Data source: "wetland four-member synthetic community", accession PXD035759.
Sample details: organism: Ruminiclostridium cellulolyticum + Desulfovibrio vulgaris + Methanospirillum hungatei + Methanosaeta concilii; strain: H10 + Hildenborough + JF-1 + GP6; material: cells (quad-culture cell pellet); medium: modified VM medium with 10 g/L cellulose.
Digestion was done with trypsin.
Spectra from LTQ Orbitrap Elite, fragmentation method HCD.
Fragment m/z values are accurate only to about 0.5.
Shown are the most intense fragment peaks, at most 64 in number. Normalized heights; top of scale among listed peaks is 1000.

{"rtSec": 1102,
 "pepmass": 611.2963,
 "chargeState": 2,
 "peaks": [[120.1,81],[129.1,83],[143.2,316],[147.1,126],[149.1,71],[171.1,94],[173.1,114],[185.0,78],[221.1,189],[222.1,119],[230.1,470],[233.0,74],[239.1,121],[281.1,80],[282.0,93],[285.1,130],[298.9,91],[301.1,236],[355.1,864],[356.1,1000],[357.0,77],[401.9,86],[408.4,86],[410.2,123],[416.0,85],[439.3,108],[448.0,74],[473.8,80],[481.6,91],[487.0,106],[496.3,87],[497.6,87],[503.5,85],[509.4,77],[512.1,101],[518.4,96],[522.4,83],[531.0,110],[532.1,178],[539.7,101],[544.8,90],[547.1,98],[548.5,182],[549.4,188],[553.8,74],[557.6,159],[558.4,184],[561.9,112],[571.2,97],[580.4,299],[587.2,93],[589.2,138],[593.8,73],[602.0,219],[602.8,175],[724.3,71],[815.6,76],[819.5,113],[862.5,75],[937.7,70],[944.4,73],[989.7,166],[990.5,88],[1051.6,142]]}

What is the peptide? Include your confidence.
GINVNHPEQVD
Posterior probability: 98%

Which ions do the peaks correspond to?
- a2, 143.2
- b2, 171.1
- y2, 233.0
- b3, 285.1
- y5, 587.2
- y6, 724.3
- y8, 937.7
- b9, 989.7
- y9, 1051.6

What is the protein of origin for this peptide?
Acetolactate synthase (Ccel_0303, B8I5B0, Ruminiclostridium cellulolyticum), residues 507 to 517.

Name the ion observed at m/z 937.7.
The signal at m/z 937.7 is annotated y8: the last 8 residues (VNHPEQVD), charge 1+.

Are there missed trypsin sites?
No, none.

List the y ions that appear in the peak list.
y2, y5, y6, y8 and y9.